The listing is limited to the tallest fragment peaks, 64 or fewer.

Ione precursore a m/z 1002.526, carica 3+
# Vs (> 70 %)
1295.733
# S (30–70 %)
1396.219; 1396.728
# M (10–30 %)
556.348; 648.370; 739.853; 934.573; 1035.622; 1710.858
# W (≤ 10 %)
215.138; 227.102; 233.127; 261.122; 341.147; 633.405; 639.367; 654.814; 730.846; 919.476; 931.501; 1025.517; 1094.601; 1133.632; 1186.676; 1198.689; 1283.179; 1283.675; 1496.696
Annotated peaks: y11 at 1295.733, y24++ 13C at 1396.728, y24++ at 1396.219, y9 at 1035.622, y11++ at 648.370, y8 at 934.573, b15 at 1710.858, y10 at 1198.689, y22++ 13C at 1283.675, y5 at 633.405, PE internal at 227.102, b2 at 215.138, y11-H2O++ at 639.367, y22++ at 1283.179, PY-CO internal at 233.127, PY internal at 261.122, y17-H2O++ at 931.501, PEN internal at 341.147
Putative peptide: TLPENWQTRLPDASTPYTSTIVFLVR
How sure: 90%
Molecular formula: C137H213N35O41; Monoisotopic mass: 3004.5658 Da; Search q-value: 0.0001; Protein: Sulfate ABC transporter (sbp-II, Q88CK9); Taxon: Pseudomonas putida; Neutral mass: 3004.556 Da; Residues the ladder does not order: T1-L2, P3-E4, N5-T15, S19-I21, V22-R26

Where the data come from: Biological source: Pseudomonas putida KT2440. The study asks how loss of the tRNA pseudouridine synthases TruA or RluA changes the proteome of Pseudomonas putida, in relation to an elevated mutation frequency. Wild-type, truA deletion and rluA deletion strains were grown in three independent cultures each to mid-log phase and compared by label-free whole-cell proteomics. The sample: strain: PaW85 (KT2440 isogenic); material: whole cells; genotype: rluA deletion; medium: M9 glucose + casamino acids; time: mid-log phase. Cleavage enzyme: trypsin. The data come from LTQ Orbitrap XL.